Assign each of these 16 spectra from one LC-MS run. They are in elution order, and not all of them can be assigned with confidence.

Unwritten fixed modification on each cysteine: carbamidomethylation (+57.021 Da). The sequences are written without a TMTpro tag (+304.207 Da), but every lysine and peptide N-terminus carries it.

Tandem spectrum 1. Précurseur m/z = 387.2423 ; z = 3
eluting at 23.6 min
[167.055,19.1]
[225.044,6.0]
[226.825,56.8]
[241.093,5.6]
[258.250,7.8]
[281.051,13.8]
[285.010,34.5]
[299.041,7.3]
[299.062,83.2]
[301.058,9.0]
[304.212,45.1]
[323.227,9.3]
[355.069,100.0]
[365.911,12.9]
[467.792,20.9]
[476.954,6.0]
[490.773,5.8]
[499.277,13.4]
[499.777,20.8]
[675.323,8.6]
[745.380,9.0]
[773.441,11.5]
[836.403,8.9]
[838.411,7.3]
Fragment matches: no ion series assigned
Putative IDs: unknown
Neutral mass: 1158.705 Da

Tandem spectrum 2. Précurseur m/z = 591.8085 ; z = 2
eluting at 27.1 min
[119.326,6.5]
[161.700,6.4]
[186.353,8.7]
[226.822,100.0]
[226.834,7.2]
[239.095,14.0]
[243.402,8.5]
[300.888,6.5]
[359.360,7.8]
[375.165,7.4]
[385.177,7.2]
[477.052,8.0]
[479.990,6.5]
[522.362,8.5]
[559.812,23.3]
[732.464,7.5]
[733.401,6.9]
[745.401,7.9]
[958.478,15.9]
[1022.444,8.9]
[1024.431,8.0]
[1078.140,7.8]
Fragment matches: no ion series assigned
Putative IDs: no confident match
Neutral mass: 1181.602 Da

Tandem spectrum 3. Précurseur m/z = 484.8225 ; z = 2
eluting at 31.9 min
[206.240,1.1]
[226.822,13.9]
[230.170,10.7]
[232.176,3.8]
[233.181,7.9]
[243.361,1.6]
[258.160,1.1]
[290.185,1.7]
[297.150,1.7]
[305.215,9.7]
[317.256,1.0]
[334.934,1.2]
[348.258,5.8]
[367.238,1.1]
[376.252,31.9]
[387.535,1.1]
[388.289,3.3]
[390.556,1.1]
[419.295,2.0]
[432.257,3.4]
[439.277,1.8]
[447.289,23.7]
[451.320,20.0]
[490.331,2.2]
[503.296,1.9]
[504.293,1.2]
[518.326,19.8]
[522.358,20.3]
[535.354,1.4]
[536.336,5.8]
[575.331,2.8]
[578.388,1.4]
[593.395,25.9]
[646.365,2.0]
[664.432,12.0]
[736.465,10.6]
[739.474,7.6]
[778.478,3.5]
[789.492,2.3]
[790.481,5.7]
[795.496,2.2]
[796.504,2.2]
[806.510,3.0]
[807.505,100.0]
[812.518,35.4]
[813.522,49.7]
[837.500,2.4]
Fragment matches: no ion series assigned
Putative IDs: no peptide assigned
Neutral mass: 967.630 Da

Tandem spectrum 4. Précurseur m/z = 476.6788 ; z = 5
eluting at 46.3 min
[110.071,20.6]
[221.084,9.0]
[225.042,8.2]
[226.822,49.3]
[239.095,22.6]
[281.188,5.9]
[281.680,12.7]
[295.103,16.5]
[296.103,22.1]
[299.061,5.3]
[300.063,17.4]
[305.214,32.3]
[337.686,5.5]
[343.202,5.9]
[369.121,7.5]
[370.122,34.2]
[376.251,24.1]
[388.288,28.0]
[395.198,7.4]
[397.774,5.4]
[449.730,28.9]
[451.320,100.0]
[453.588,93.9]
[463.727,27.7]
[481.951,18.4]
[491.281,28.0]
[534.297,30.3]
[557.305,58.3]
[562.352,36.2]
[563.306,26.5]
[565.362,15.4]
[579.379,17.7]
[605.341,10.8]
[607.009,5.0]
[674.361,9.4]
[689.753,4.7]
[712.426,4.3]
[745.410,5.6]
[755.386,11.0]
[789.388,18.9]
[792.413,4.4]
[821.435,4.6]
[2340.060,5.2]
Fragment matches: 451.320 (y1 +K) | 579.379 (y2 +Q) | 674.361 (b3 +TMH) | 337.686 (b3(2+)) | 789.388 (b4 +D) | 395.198 (b4(2+)) | 463.727 (b5(2+) +H) | 453.588 (b6(3+) +K) | 491.281 (b7(3+) +I) | 534.297 (b8(3+) +E) | 563.306 (b9(3+) +S) | 562.352 (y2-NH3) | 281.680 (y2-NH3(2+)) | 110.071 (imm. H) | 305.214 (intact tag)
Putative IDs:
#1 TMHDHKIESLQK (highly likely, 95%)
Neutral mass: 2378.358 Da

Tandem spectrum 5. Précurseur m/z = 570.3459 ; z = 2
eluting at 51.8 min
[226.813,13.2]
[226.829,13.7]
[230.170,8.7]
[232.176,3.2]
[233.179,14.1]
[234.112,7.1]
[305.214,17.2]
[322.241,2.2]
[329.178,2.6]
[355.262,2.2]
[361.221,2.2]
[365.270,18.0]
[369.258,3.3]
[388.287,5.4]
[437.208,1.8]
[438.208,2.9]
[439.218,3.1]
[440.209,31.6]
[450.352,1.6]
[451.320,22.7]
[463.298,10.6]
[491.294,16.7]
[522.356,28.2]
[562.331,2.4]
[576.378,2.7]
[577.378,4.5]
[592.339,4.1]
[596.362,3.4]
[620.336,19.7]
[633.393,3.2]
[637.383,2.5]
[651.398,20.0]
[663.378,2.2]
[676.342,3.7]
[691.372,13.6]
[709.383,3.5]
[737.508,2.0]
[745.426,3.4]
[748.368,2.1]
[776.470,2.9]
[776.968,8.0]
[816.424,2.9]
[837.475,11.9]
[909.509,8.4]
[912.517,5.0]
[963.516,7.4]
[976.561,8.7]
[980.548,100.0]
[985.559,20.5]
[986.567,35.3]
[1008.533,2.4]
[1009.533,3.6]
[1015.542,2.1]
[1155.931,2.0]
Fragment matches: no ion series assigned
Putative IDs: unassigned
Neutral mass: 1138.677 Da

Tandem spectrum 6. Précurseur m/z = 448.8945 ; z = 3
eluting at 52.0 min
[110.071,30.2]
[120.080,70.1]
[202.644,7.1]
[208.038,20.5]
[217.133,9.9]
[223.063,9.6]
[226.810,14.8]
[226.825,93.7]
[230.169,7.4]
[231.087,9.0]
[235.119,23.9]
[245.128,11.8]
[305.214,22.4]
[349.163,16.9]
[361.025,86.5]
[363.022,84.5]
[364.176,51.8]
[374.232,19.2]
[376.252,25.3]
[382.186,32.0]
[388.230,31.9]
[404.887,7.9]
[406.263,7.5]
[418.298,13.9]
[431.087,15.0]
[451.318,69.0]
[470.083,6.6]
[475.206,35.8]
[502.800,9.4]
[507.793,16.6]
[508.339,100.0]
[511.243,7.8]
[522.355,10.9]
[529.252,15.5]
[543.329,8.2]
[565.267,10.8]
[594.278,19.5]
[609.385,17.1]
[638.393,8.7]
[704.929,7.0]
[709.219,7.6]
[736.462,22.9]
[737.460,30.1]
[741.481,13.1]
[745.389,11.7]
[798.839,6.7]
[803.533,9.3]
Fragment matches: no ion series assigned
Putative IDs: no reliable match
Neutral mass: 1343.662 Da

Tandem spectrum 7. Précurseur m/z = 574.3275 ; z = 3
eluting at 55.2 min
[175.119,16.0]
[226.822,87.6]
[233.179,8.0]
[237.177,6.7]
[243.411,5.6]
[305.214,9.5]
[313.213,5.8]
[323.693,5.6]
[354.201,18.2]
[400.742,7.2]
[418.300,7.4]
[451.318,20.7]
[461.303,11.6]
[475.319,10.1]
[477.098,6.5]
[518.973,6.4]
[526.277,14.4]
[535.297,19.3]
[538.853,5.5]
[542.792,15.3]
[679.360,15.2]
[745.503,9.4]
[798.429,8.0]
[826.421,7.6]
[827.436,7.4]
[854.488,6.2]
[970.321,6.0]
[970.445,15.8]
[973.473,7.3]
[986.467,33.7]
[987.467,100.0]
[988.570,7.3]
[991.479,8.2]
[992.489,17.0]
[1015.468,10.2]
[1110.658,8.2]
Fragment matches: no ion series assigned
Putative IDs: unknown
Neutral mass: 1719.961 Da

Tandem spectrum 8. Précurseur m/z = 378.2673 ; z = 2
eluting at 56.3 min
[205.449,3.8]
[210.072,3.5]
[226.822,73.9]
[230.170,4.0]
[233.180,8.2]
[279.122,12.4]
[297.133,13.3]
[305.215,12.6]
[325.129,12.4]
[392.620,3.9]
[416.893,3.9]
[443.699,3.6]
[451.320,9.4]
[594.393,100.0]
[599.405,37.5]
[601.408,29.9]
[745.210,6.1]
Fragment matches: no ion series assigned
Putative IDs: no confident match
Neutral mass: 754.520 Da

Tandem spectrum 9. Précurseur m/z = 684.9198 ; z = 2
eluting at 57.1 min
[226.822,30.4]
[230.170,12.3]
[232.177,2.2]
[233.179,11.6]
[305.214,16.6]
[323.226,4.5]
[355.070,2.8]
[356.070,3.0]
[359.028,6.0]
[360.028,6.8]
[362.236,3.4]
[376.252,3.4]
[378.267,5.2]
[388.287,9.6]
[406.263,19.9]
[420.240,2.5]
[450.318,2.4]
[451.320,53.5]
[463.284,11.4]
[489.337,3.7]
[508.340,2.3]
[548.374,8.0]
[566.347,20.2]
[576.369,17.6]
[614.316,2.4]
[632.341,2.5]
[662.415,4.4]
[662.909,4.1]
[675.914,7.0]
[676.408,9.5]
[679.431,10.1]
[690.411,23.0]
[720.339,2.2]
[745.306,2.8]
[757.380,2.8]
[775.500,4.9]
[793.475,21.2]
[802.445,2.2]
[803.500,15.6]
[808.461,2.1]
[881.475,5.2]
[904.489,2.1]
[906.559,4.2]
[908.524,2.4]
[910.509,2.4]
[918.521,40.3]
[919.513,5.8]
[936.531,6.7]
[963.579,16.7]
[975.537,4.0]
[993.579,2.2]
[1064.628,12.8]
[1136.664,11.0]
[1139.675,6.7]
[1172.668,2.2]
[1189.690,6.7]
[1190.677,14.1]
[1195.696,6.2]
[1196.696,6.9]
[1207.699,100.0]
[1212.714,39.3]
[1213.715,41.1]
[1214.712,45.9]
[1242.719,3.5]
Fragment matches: 451.320 (y1 +K) | 566.347 (y2 +D) | 679.431 (y3 +L) | 793.475 (y4 +N) | 906.559 (y5 +L) | 963.579 (y6 +G) | 406.263 (b1 +T) | 463.284 (b2 +G) | 576.369 (b3 +L) | 690.411 (b4 +N) | 803.500 (b5 +L) | 918.521 (b6 +D) | 378.267 (a1) | 548.374 (a3) | 662.415 (a4) | 775.500 (a5) | 675.914 (precursor-H2O(2+)) | 676.408 (precursor-NH3(2+)) | 305.214 (intact tag)
Putative IDs:
#1 TGLNLDK (highly likely, 90%)
Neutral mass: 1367.825 Da

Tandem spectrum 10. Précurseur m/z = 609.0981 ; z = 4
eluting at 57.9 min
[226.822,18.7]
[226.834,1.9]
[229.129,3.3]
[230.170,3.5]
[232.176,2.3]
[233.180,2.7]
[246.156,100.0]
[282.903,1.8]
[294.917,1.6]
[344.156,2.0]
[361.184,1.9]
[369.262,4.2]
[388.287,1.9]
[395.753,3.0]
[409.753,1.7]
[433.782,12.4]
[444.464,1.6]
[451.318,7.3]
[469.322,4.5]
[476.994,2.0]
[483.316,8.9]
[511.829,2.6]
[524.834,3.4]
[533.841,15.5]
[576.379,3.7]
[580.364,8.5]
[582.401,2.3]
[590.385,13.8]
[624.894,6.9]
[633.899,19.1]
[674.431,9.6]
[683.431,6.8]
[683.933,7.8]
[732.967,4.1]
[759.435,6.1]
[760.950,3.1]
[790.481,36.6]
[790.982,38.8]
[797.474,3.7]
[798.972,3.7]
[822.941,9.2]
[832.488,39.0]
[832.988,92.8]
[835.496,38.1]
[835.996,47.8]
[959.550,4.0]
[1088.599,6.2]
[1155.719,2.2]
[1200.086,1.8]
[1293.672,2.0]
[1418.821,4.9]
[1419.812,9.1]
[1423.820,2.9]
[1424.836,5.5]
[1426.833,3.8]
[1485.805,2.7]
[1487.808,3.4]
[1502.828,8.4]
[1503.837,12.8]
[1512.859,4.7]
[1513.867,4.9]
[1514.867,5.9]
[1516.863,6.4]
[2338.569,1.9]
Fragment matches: no ion series assigned
Putative IDs: no reliable match
Neutral mass: 2432.363 Da

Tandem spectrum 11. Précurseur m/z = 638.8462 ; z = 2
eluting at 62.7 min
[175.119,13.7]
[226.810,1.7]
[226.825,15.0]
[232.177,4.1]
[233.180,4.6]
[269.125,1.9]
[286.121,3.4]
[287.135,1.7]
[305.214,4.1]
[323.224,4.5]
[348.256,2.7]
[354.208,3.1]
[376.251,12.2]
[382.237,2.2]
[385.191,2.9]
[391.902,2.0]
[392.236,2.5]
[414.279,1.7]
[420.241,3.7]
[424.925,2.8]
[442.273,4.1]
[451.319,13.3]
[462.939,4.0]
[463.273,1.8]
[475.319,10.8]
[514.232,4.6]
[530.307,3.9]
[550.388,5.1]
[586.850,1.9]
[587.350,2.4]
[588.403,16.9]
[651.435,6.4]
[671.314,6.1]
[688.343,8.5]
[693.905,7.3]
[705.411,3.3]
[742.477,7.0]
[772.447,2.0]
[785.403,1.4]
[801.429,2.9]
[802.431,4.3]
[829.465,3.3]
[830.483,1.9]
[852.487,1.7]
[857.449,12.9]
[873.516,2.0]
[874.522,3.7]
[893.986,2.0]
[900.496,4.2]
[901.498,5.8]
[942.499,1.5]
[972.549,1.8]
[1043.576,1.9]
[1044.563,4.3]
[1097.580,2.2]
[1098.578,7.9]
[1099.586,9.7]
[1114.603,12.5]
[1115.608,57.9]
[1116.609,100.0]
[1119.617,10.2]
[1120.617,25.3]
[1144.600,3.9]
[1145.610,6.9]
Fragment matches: 175.119 (y1 +R) | 857.449 (y7) | 420.241 (b1 +D) | 705.411 (b4 +LAT) | 852.487 (b5 +F) | 305.214 (intact tag)
Putative IDs:
#1 DLATFYSR (less likely, 35%)
Neutral mass: 1275.678 Da
Likely co-fragmented peptide: AVLPGMVER, charge 2, m/z 638.37; its peaks: 475.319 (b2) | 588.403 (b3) | 688.343 (y6) | 742.477 (b5) | 801.429 (y7) | 873.516 (b6) | 900.496 (y8)

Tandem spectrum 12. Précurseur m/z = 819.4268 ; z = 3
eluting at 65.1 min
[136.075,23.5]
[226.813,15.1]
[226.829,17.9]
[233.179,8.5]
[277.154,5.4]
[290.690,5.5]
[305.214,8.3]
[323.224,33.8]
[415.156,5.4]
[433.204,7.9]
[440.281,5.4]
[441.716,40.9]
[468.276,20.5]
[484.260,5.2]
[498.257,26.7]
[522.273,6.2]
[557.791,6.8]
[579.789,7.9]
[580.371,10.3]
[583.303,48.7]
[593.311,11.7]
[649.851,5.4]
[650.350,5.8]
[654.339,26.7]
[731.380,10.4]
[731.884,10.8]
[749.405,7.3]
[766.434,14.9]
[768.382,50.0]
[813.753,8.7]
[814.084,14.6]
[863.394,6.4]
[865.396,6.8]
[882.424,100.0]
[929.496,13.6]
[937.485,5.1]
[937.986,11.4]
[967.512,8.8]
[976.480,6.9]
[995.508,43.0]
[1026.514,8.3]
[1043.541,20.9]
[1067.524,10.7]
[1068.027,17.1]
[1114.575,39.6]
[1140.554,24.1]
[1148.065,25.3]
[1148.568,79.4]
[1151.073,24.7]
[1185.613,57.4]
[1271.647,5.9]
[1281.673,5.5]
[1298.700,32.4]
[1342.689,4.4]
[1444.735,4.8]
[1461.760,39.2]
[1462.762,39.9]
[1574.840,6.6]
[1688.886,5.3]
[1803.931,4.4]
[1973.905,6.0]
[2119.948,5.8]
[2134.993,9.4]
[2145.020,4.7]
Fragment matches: no ion series assigned
Putative IDs: no reliable match
Neutral mass: 2455.259 Da

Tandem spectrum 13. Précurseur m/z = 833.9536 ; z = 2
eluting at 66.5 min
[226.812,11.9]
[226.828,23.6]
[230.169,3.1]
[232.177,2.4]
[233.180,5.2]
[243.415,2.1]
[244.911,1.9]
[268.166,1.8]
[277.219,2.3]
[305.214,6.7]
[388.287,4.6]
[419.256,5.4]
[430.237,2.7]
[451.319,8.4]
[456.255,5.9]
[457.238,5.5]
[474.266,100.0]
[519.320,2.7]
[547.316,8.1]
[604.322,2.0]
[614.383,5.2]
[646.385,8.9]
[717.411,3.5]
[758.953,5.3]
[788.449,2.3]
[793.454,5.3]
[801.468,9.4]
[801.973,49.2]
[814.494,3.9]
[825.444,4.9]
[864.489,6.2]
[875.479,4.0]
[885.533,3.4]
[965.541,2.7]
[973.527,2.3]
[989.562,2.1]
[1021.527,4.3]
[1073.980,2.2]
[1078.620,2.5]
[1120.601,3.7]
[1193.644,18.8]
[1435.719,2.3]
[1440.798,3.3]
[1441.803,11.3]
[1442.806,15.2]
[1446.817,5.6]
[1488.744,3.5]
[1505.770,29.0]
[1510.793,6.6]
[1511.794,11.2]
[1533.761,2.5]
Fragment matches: 474.266 (y4) | 1021.527 (y9) | 1120.601 (y10 +V) | 419.256 (b1 +N) | 547.316 (b2 +Q) | 646.385 (b3 +V) | 793.454 (b4 +F) | 864.489 (b5 +A) | 965.541 (b6 +T) | 1078.620 (b7 +L) | 1193.644 (b8 +D) | 456.255 (y4-H2O) | 457.238 (y4-NH3) | 519.320 (a2) | 825.444 (precursor-NH3(2+)) | 305.214 (intact tag)
Putative IDs:
#1 NQVFATLDPTTR (highly likely, 90%)
Neutral mass: 1665.893 Da

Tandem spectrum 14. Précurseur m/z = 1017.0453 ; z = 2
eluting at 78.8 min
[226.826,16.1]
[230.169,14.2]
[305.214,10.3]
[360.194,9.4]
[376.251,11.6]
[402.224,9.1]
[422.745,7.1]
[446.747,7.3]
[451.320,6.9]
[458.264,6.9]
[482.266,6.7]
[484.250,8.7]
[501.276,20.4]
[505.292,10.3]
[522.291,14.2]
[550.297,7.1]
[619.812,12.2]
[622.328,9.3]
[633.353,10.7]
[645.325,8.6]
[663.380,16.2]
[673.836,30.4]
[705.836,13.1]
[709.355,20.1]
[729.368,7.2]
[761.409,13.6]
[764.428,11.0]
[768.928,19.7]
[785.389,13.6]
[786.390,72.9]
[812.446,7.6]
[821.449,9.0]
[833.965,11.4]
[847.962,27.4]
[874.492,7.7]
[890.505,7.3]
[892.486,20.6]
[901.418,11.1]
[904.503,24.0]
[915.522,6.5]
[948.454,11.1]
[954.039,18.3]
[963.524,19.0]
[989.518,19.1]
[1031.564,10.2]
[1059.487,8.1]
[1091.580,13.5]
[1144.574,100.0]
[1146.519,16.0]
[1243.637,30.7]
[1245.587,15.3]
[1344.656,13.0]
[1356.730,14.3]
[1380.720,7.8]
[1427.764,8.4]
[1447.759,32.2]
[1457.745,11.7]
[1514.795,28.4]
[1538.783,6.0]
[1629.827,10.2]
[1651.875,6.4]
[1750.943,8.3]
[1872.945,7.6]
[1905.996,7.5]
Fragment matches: 451.320 (y1 +K) | 1243.637 (y8) | 622.328 (y8(2+)) | 1356.730 (y9 +L) | 1427.764 (y10 +A) | 376.251 (b1 +A) | 505.292 (b2 +E) | 305.214 (intact tag)
Putative IDs:
#1 AETALDNIFMGDK (about even, 50%)
Neutral mass: 2032.076 Da
Likely co-fragmented peptide: NMITGAAQM(ox)DGAILVVSSADGPMPQTR, charge 3, m/z 1017.85; its peaks: 550.297 (b2) | 663.380 (b3) | 764.428 (b4) | 821.449 (b5) | 892.486 (b6) | 901.418 (y8) | 963.524 (b7) | 1059.487 (y10) | 1146.519 (y11) | 1245.587 (y12) | 1344.656 (y13) | 1457.745 (y14)

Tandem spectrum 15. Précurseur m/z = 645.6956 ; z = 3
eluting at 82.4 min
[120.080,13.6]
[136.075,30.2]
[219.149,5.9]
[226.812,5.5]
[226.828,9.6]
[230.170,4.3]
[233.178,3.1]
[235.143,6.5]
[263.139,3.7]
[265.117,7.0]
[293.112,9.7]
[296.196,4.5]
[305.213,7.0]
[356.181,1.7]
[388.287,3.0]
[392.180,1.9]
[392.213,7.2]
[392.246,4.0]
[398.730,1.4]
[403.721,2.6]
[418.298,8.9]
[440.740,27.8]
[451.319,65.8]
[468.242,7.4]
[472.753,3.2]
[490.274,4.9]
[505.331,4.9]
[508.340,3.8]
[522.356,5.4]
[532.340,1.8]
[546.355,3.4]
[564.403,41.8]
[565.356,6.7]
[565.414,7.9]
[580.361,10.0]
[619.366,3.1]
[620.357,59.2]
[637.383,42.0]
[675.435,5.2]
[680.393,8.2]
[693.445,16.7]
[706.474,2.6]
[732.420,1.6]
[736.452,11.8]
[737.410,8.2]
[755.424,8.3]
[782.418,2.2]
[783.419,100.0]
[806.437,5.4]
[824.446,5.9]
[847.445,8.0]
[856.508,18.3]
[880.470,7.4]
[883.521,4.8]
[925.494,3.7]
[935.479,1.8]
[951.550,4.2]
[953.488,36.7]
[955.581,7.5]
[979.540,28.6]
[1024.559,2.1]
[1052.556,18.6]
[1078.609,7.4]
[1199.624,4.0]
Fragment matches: no ion series assigned
Putative IDs: unknown
Neutral mass: 1934.065 Da

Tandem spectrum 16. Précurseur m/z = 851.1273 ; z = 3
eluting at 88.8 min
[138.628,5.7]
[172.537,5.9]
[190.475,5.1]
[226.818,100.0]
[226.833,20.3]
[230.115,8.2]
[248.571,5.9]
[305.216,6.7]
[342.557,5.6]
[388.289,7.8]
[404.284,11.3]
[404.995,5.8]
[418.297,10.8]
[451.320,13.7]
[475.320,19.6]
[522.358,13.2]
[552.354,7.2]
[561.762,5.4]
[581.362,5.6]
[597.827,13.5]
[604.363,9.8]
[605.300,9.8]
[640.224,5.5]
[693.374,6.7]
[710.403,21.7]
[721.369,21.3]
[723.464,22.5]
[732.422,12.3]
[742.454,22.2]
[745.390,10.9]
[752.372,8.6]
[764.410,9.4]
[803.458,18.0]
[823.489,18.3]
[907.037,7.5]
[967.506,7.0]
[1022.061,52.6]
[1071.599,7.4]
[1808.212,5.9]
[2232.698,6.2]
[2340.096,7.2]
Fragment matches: no ion series assigned
Putative IDs: no reliable match
Neutral mass: 2550.360 Da

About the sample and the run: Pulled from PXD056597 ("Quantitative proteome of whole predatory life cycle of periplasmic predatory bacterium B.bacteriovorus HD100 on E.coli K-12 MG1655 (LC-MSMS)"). Sample species: Bdellovibrio bacteriovorus HD100. Protein digestion was performed with trypsin. Instrument: Orbitrap Fusion Lumos.